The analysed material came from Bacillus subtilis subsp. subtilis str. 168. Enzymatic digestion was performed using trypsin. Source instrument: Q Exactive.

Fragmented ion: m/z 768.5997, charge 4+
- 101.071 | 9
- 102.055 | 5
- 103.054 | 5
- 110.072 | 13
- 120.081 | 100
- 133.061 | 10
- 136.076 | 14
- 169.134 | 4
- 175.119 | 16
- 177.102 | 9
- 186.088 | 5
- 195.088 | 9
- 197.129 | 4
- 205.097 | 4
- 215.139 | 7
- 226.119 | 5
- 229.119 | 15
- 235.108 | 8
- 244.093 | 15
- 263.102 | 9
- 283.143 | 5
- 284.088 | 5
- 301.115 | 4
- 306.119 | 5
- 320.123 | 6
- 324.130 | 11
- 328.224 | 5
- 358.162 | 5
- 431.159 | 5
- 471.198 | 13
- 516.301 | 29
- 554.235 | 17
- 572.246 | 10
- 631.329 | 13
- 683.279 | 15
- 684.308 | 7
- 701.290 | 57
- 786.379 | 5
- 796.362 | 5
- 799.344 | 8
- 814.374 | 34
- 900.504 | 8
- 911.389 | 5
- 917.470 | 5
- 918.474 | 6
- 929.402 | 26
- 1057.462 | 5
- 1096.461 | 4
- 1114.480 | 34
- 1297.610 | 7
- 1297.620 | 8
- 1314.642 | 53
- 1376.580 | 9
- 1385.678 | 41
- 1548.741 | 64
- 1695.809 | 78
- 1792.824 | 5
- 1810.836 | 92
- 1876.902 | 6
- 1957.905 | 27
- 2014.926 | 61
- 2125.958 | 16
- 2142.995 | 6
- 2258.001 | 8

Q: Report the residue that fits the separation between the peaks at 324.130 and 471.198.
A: The difference is 147.068, which corresponds to phenylalanine (F), residue mass 147.068.

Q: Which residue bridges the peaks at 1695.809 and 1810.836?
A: The peaks are 115.027 apart, matching aspartate (D) with residue mass 115.027.

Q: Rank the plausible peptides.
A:
- HGEFTELDQGFDFYAPQTLEDDQGRR, confident

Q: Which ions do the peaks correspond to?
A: 101.071 imm. Q; 102.055 imm. E; 110.072 imm. H; 120.081 imm. F; 136.076 imm. Y; 175.119 y1; 177.102 int. GF-CO; 186.088 int. QG; 195.088 b2; 197.129 int. TL-H2O; 205.097 int. GF; 215.139 int. TL; 226.119 int. PQ; 229.119 int. LD; 235.108 int. YA; 244.093 int. DQ; 263.102 int. FD; 301.115 int. DQG; 306.119 b3-H2O; 320.123 int. GFD; 324.130 b3; 358.162 int. ELD; 471.198 b4; 516.301 y4; 554.235 b5-H2O; 572.246 b5; 631.329 y5; 683.279 b6-H2O; 701.290 b6; 786.379 a7; 796.362 b7-H2O; 814.374 b7; 911.389 b8-H2O; 929.402 b8; 1057.462 b9; 1096.461 b10-H2O; 1114.480 b10; 1297.610 y11-NH3; 1314.642 y11; 1376.580 b12; 1385.678 y12; 1548.741 y13; 1695.809 y14; 1792.824 y15-H2O; 1810.836 y15; 1957.905 y16; 2014.926 y17; 2125.958 y18-NH3; 2142.995 y18; 2258.001 y19

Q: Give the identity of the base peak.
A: The annotation at m/z 120.081 is imm. F, which stands for the immonium ion of phenylalanine.